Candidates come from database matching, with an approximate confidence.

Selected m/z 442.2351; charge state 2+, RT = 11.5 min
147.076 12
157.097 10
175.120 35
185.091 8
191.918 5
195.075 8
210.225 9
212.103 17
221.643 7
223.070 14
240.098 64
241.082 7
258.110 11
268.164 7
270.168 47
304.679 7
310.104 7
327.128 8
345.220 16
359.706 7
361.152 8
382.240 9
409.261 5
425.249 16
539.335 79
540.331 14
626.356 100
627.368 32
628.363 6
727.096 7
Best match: EQSPPGLR 0.99
Modified residues: none | Bonds covered: 5 of 7 | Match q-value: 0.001 | Observed mass: 882.456 Da
Peak labels: 157.097 SP-CO internal | 175.120 y1 | 185.091 SP internal | 221.643 y4^2+ | 240.098 b2-H2O | 241.082 b2-NH3 | 258.110 b2 | 270.168 y5^2+ | 304.679 y6-H2O^2+ | 327.128 b3-H2O | 345.220 y3 | 425.249 y4-NH3 | 539.335 y5 | 626.356 y6

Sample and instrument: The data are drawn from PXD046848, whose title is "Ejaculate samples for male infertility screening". This one is from Homo sapiens. Experimental condition: material: spermatozoa; clinical group: healthy normozoospermic fertile. The sample was digested using trypsin. Spectra from Q Exactive HF.